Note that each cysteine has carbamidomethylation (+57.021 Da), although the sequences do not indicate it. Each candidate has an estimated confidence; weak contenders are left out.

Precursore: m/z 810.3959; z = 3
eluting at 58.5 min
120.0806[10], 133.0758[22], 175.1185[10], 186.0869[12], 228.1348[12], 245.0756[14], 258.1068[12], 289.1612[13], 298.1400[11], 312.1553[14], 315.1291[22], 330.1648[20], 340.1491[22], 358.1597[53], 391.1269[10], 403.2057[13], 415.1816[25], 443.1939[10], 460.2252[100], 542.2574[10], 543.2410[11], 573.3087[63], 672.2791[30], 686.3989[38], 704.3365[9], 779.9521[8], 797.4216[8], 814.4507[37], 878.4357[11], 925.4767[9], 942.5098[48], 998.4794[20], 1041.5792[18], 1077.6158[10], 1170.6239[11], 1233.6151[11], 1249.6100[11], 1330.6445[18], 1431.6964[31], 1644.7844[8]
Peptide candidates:
1) [+27.9949]-DTLGQEINVTCEVQQLLGNNR [moderate]
2) DT[+27.9949]LGQEINVTCEVQQLLGNNR [very weak]
Positional isomers that this scan does not fully resolve.
Source protein: ATP synthase subunit beta, chloroplastic (atpB, P19366); Protein positions: 53-73; Taxon: Arabidopsis thaliana; Precursor neutral mass: 2428.166 Da
Marked peaks for the first candidate:
175.1185: y1
186.0869: int GQ
228.1348: int IN
245.0756: b2
258.1068: int QE
289.1612: y2
315.1291: int GQE
330.1648: a3
340.1491: b3-H2O
358.1597: b3
391.1269: int TCE
403.2057: y3
415.1816: b4
443.1939: y4-NH3
460.2252: y4
543.2410: b5
573.3087: y5
672.2791: b6
686.3989: y6
797.4216: y7-NH3
814.4507: y7
925.4767: y8-NH3
942.5098: y8
998.4794: b9
1041.5792: y9
1170.6239: y10
1330.6445: y11
1431.6964: y12

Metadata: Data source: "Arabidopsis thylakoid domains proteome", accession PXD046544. Sample source (organism): Arabidopsis thaliana. Thylakoids from rosettes solubilised with digitonin, fractions pelleted by differential centrifugation; short SDS-PAGE, in-gel trypsin digestion; C18 nanoLC 60 min gradient, Q Exactive HF data-dependent MS/MS, iRT peptides spiked. Conditions of this sample: strain: Col-0; genotype: wild type; material: thylakoid stroma lamellae fraction. Proteins were cut into peptides with trypsin. Fragmentation mode: HCD.